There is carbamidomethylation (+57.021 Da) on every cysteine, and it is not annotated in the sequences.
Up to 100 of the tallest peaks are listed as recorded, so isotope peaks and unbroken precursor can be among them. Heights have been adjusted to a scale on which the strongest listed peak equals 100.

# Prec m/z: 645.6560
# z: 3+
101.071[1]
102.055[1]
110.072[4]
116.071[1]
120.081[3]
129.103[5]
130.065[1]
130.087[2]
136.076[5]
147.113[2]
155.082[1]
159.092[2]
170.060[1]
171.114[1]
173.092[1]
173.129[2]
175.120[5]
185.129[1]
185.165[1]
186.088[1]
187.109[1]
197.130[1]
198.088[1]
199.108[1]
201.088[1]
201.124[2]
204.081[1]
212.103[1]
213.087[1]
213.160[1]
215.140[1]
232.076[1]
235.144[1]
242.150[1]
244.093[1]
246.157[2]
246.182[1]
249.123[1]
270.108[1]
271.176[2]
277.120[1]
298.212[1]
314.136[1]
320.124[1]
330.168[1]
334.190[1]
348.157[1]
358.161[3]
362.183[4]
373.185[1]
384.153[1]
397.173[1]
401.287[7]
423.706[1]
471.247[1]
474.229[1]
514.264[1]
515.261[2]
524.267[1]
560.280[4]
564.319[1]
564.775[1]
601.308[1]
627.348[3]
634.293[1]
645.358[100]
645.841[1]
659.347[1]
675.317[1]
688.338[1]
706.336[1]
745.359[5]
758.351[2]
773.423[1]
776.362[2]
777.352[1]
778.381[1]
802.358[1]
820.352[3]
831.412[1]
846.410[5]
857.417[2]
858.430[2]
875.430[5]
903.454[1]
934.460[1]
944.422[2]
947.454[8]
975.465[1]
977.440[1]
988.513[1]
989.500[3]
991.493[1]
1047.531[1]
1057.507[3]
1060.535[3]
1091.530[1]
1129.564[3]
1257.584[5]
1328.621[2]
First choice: (-17.03)-QLHPTDTVITTGSSHTTR
Conf.: very high, 99%
Calculated monoisotopic mass: 1933.9494 Da; Intensity explained: 24%; Bond coverage: 12 of 17; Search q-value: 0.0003; From protein: Translation initiation factor eIF2B subunit beta (Tb08.29H22.770, Q57VZ6); Position in protein: 264-281; Organism: Trypanosoma brucei
Identified fragments: y1 = 175.120 | y4 = 514.264 | y5 = 601.308 | y6 = 688.338 | y7 = 745.359 | y7^2 = 373.185 | y8 = 846.410 | y8^2 = 423.706 | y9 = 947.454 | y9^2 = 474.229 | y10 = 1060.535 | b3 = 362.183 | b5 = 560.280 | b6 = 675.317 | b7 = 776.362 | b8 = 875.430 | b9 = 988.513 | y4-17^2 = 249.123 | y15-18^2 = 778.381 | y17-18^2 = 903.454 | b7-18 = 758.351 | b8-18 = 857.417 | a2 = 197.130 | a3 = 334.190 | internal PTD = 314.136 | Q immonium = 101.071 | H immonium = 110.072

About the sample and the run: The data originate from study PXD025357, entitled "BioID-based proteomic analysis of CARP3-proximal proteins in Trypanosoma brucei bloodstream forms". The sample was taken from Trypanosoma brucei. Conditions of this sample: material: cells; time: bloodstream form. Digestion protease: trypsin. Instrument = Q Exactive. The software merged each recognised isotope cluster into one peak at charge 1.